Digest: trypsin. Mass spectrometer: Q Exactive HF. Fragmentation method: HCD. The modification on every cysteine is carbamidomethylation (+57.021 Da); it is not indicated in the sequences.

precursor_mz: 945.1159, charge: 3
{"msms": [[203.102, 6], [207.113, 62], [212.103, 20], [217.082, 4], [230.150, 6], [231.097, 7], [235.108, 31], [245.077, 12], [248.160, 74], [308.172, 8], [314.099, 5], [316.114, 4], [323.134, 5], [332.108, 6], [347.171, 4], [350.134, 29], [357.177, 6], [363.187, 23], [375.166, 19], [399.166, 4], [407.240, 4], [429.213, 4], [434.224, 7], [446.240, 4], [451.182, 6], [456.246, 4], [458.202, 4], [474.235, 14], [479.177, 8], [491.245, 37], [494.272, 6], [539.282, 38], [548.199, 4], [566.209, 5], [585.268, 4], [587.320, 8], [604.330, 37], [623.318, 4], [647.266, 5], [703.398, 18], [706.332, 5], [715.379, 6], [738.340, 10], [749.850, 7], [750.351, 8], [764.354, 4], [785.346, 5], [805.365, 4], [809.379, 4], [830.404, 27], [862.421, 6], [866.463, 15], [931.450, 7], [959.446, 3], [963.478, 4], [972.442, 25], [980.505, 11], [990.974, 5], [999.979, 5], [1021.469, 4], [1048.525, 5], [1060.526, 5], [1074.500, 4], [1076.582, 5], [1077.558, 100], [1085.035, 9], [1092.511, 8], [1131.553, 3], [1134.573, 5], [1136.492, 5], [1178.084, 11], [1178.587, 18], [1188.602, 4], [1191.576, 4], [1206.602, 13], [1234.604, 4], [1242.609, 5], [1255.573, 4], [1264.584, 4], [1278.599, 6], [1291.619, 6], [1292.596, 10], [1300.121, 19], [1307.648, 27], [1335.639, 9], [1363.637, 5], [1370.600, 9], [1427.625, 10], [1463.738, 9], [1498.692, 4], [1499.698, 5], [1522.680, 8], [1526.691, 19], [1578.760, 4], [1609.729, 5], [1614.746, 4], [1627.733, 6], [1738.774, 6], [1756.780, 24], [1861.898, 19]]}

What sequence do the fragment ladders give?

Precursor m/z 945.1159 at 3+ works out to 2832.326 Da neutral mass.

y series, C-terminal residue first, counted from water plus a proton (19.018):
y2 248.160: +229.142 = possibly K + T (order not shown)
y3 363.187: +115.027 = a gap consistent with D
y4 434.224: +71.037 = A
y5 491.245: +57.021 = G
y6 604.330: +113.085 = L/I
y7 703.398: +99.068 = V
y8 866.463: +163.065 = Y
y9 980.505: +114.042 = N
y10 1077.558: +97.053 = P
y11 1206.602: +129.044 = E
y12 1307.648: +101.046 = T
y(n) 1463.738: +156.090 = possibly R, or G + V (order not shown)
y(n) 1578.760: +115.022 = D
y(n) 1861.898: +283.138 = possibly P + W (order not shown)
From the end of the y ladder to the whole peptide (MH+): 971.44 = unidentified residues

Starting from a proton (1.007), the b series reads from the N-terminus:
b2 235.108: +234.101 = possibly A + Y, or F + S, or H + P (order not shown)
b3 350.134: +115.026 = D
b4 479.177: +129.043 = E
b5 566.209: +87.032 = S
b(n) 972.442: +406.233 = unidentified residues
b(n) 1255.573: +283.131 = possibly P + W (order not shown)
b(n) 1370.600: +115.027 = D
b(n) 1427.625: +57.025 = G
b(n) 1526.691: +99.066 = V
b(n) 1627.733: +101.042 = T
b(n) 1756.780: +129.047 = E

That gives <gap 234.101>DES<gap 406.233><gap 283.131>DGVTEPNYVLGA<gap 115.027><gap 229.142>; these steps do not settle the rest. Any L could be I.

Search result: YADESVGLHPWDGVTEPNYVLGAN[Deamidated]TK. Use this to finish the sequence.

YA weighs 234.100, for the gap of 234.101.
VGLH weighs 406.233, for the gap of 406.233.
PW weighs 283.132, for the gap of 283.131.
N[Deamidated] weighs 115.027, for the gap of 115.027.
TK weighs 229.143, for the gap of 229.142.
Peptide mass: 2832.324 Da (calculated).

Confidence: 0.99
Peak assignments:
- 248.160: y2
- 363.187: y3
- 434.224: y4
- 491.245: y5
- 604.330: y6
- 703.398: y7
- 866.463: y8
- 980.505: y9
- 1077.558: y10
- 539.282: y10²⁺
- 1206.602: y11
- 1307.648: y12
- 1463.738: y14
- 1578.760: y15
- 1861.898: y17
- 931.450: y17²⁺
- 999.979: y18²⁺
- 1085.035: y20²⁺
- 1134.573: y21²⁺
- 1178.084: y22²⁺
- 1242.609: y23²⁺
- 1300.121: y24²⁺
- 1335.639: y25²⁺
- 235.108: b2
- 350.134: b3
- 479.177: b4
- 566.209: b5
- 972.442: b9
- 1255.573: b11
- 1370.600: b12
- 1427.625: b13
- 1526.691: b14
- 1627.733: b15
- 1756.780: b16
- 230.150: y2-H2O
- 963.478: y9-NH3
- 1060.526: y10-NH3
- 990.974: y18-H2O²⁺
- 548.199: b5-H2O
- 647.266: b6-H2O
- 1609.729: b15-H2O
- 805.365: b15-H2O²⁺
- 1738.774: b16-H2O
- 207.113: a2
- 451.182: a4
- 1498.692: a14
- 203.102: internal TE-CO
- 212.103: internal PN
- 217.082: internal ES
- 231.097: internal TE
- 245.077: internal DE
- 308.172: internal GLH
- 314.099: internal DES-H2O
- 316.114: internal ADE
- 332.108: internal DES
- 357.177: internal LGAN[Deamidated]
- 375.166: internal PNY
- 399.166: internal PWD
- 407.240: internal VGLH
- 458.202: internal WDGV
- 474.235: internal PNYV
- 587.320: internal PNYVL
- 1178.587: y22²⁺ iso1
- 1499.698: a14 iso1